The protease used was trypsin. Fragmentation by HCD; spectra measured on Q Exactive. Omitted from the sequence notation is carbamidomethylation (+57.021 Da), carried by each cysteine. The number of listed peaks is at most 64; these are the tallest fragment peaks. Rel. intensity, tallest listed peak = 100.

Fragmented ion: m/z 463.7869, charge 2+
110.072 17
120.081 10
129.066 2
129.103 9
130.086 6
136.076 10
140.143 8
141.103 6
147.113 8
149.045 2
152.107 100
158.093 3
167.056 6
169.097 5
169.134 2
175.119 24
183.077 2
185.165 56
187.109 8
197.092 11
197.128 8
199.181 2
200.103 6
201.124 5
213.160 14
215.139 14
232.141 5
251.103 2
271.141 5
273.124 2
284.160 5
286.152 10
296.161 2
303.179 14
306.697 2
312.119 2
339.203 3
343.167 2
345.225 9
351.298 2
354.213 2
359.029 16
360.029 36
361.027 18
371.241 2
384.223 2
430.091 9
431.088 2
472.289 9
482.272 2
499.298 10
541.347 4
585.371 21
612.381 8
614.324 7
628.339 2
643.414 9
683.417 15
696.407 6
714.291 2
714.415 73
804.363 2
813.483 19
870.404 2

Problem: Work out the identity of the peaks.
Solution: 175.12: y1, 371.24: y2, 472.29: y3, 585.37: y4, 714.42: y5, 813.48: y6, 213.16: b2, 158.09: y1-NH3, 354.21: y2-NH3, 696.41: y5-H2O, 185.17: a2

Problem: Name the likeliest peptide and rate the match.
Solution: IVELTK[+68.0262]R
ID confidence: firm, 99%

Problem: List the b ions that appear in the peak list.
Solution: b2.

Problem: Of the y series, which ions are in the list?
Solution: y1, y2, y3, y4, y5 and y6.

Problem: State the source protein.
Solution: Dihydroxy-acid dehydratase (ilvD, Q8XAV1), residues 239 to 245.